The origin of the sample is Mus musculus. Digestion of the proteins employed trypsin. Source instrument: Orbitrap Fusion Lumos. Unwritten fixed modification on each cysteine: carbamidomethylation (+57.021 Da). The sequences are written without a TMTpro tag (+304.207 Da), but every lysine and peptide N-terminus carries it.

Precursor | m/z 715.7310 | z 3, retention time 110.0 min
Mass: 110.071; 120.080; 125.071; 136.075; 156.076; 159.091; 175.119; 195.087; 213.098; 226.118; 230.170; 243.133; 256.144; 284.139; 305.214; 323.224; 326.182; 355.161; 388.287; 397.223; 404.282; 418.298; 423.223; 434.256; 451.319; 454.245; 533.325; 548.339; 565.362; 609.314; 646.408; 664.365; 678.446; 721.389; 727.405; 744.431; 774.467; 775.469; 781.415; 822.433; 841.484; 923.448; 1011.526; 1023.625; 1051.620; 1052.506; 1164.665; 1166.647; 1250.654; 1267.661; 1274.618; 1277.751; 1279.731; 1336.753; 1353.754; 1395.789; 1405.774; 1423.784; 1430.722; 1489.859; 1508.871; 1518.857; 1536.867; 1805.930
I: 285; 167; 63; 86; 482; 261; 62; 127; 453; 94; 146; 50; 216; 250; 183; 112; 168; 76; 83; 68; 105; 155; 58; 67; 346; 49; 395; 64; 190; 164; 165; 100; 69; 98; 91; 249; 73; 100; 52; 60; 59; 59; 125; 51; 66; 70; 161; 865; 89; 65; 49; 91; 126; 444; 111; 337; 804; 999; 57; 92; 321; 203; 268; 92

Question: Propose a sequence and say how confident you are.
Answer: RPGEPPLDLGSIPWLGH
Chance of being right: 0.99

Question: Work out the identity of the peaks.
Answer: 156.076 -> y1; 213.098 -> y2; 326.182 -> y3; 609.314 -> y5; 744.431 -> b4; 841.484 -> b5; 1051.620 -> b7; 1166.647 -> b8; 1279.731 -> b9; 1336.753 -> b10; 1423.784 -> b11; 1536.867 -> b12; 195.087 -> y2-H2O; 727.405 -> b4-NH3; 1405.774 -> b11-H2O; 1518.857 -> b12-H2O; 1023.625 -> a7; 1395.789 -> a11; 1508.871 -> a12; 256.144 -> int(PW-CO); 284.139 -> int(PW); 397.223 -> int(IPW); 423.223 -> int(PPLD); 454.245 -> int(PWLG); 110.071 -> imm H; 159.091 -> imm W; 305.214 -> cleaved tag

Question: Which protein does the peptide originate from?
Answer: Prostacyclin synthase (Ptgis, O35074), residues 27 to 43.

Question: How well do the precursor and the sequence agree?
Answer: From the calculated m/z, 715.7307, an error of +0.4 ppm follows.

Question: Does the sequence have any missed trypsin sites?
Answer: No.

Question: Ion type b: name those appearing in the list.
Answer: b4, b5, b7, b8, b9, b10, b11 and b12.